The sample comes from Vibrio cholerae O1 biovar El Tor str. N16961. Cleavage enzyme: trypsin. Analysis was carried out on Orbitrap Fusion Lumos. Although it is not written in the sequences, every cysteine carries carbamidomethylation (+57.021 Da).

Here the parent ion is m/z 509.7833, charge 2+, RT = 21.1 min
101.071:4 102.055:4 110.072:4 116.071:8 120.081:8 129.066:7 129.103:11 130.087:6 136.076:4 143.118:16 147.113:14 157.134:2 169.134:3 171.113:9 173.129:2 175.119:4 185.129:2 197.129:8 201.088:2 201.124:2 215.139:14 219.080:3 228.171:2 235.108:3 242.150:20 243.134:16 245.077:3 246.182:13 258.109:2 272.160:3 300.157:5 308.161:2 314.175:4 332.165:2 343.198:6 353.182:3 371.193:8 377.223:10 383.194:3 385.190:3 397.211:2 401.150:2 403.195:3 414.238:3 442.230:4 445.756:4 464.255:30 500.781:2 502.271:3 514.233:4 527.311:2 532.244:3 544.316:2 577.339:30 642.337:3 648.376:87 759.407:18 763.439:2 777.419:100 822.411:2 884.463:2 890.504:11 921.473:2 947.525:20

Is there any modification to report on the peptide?
No modifications to list.

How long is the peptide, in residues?
Peptide length = 10 residues.

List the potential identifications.
AGLEALSMVK [firm]

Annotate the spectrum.
mz,ion
147.113,y1
246.182,y2
377.223,y3
464.255,y4
577.339,y5
648.376,y6
777.419,y7
890.504,y8
445.756,y8^2
947.525,y9
129.066,b2
242.150,b3
371.193,b4
442.230,b5
129.103,y1-18
130.087,y1-17
228.171,y2-18
759.407,y7-18
353.182,b4-18
101.071,a2
343.198,a4
414.238,a5
500.781,precursor-18^2
143.118,GL-28 internal
157.134,AL-28 internal
171.113,GL internal
173.129,LS-28 internal
185.129,AL internal
201.088,EA internal
201.124,LS internal
215.139,LE-28 internal
219.080,SM internal
243.134,LE internal
272.160,ALS internal
300.157,GLE internal
332.165,LSM internal
102.055,Imm-E

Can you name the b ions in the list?
b2, b3, b4 and b5.

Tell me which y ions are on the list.
y1, y2, y3, y4, y5, y6, y7, y8 and y9.